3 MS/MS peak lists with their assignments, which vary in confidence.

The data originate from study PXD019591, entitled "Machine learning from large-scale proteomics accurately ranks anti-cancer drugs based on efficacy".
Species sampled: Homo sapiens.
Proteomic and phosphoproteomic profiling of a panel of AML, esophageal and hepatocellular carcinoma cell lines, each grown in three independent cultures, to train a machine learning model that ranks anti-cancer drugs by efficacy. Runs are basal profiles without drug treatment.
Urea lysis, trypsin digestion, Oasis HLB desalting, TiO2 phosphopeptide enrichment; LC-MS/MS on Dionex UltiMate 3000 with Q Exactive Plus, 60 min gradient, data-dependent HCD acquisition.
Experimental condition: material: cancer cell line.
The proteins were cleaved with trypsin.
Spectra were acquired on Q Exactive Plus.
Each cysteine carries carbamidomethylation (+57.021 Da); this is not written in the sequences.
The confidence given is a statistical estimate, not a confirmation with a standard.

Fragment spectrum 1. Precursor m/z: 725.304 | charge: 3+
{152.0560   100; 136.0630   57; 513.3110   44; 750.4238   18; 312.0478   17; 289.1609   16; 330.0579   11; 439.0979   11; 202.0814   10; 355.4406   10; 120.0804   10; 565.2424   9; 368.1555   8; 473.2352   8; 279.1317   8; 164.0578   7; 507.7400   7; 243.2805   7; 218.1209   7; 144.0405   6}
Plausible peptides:
- NSTGGTSVGWDS(ph)PPAS(ph)PLQR, 0.75
- NSTGGTS(ph)VGWDSPPAS(ph)PLQR, 0.05
The peaks do not settle the modification site.
Ions assigned under the best match:
{152.0560   100 ?; 136.0630   57 ?; 513.3110   44 y(4)+; 750.4238   18 y(7)-H3PO4+; 312.0478   17 ?; 289.1609   16 ?; 330.0579   11 ?; 439.0979   11 ?; 202.0814   10 b(2)+; 355.4406   10 ?; 120.0804   10 ?; 565.2424   9 ?; 368.1555   8 ?; 473.2352   8 y(8)++; 279.1317   8 ?; 164.0578   7 ?; 507.7400   7 y(9)-H3PO4++; 243.2805   7 ?; 218.1209   7 ?; 144.0405   6 ?}

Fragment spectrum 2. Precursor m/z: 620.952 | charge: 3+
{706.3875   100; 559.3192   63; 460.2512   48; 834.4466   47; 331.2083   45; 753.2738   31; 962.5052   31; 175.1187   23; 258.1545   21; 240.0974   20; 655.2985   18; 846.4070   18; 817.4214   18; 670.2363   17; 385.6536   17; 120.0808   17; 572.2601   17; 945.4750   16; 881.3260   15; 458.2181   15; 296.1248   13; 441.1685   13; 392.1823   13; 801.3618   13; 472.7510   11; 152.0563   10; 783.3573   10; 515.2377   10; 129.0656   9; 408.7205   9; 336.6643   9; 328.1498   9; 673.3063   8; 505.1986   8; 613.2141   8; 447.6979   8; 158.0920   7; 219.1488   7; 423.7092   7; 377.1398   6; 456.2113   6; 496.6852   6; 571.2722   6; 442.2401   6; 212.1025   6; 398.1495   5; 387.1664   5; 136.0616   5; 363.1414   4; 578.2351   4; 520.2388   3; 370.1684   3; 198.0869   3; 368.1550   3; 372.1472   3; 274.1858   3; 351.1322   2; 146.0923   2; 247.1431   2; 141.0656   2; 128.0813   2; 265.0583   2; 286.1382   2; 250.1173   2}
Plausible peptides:
- RTS(ph)MGGTQQQFVEGVR, 0.85
- RT(ph)SMGGTQQQFVEGVR, 0.10
The peaks do not settle the modification site.
Modified residues: phosphorylation on S3 | Molecular formula: C73H122N25O28PS | Monoisotopic mass: 1859.8349 Da | Explained intensity: 74% | Source protein: Catenin beta-1 (CTNNB1, P35222)
Ions assigned under the best match:
{706.3875   100 y(6)+; 559.3192   63 y(5)+; 460.2512   48 y(4)+; 834.4466   47 y(7)+; 331.2083   45 y(3)+; 753.2738   31 b(7)-H2O+; 962.5052   31 y(8)+; 175.1187   23 y(1)+; 258.1545   21 b(2)+; 240.0974   20 ?; 655.2985   18 ?; 846.4070   18 ?; 817.4214   18 y(7)-NH3+; 670.2363   17 b(6)+; 385.6536   17 ?; 120.0808   17 Imm-F; 572.2601   17 b(6)-H3PO4+; 945.4750   16 y(8)-NH3+; 881.3260   15 b(8)-H2O+; 458.2181   15 b(4)-H3PO4+; 296.1248   13 ?; 441.1685   13 b(8)-H2O++; 392.1823   13 ?; 801.3618   13 b(8)-H3PO4+; 472.7510   11 y(8)-H2O++; 152.0563   10 ?; 783.3573   10 ?; 515.2377   10 b(5)-H3PO4+; 129.0656   9 ?; 408.7205   9 y(7)-H2O++; 336.6643   9 ?; 328.1498   9 ?; 673.3063   8 b(7)-H3PO4+; 505.1986   8 b(9)-H2O++; 613.2141   8 b(5)+; 447.6979   8 ?; 158.0920   7 y(1)-NH3+; 219.1488   7 internal FV-CO; 423.7092   7 ?; 377.1398   6 b(7)-H2O++; 456.2113   6 ?; 496.6852   6 ?; 571.2722   6 ?; 442.2401   6 y(4)-H2O+; 212.1025   6 ?; 398.1495   5 ?; 387.1664   5 ?; 136.0616   5 ?; 363.1414   4 ?; 578.2351   4 b(10)++; 520.2388   3 ?; 370.1684   3 ?; 198.0869   3 ?; 368.1550   3 ?; 372.1472   3 ?; 274.1858   3 y(2)+; 351.1322   2 ?; 146.0923   2 ?; 247.1431   2 internal FV; 141.0656   2 ?; 128.0813   2 ?; 265.0583   2 ?; 286.1382   2 internal VEG; 250.1173   2 ?}

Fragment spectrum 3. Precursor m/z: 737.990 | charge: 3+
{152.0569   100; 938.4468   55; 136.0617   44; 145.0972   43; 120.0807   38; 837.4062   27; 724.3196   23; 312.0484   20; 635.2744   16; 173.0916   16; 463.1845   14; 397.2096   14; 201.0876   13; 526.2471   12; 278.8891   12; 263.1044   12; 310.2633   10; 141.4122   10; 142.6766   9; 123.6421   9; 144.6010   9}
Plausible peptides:
- TAFDEAIAELDTLS(ph)EESYK, 0.90
Modified residues: phosphorylation on S14 | Molecular formula: C93H143N20O40P | Monoisotopic mass: 2210.9508 Da | Explained intensity: 56% | Source protein: 14-3-3 protein zeta/delta (YWHAZ, P63104)
Ions assigned:
{152.0569   100 ?; 938.4468   55 y(8)-H3PO4+; 136.0617   44 ?; 145.0972   43 a(2)+; 120.0807   38 Imm-F; 837.4062   27 y(7)-H3PO4+; 724.3196   23 y(6)-H3PO4+; 312.0484   20 ?; 635.2744   16 b(6)+; 173.0916   16 b(2)+; 463.1845   14 internal AFDE; 397.2096   14 y(3)+; 201.0876   13 internal EA; 526.2471   12 y(4)+; 278.8891   12 ?; 263.1044   12 internal FD; 310.2633   10 ?; 141.4122   10 ?; 142.6766   9 ?; 123.6421   9 ?; 144.6010   9 ?}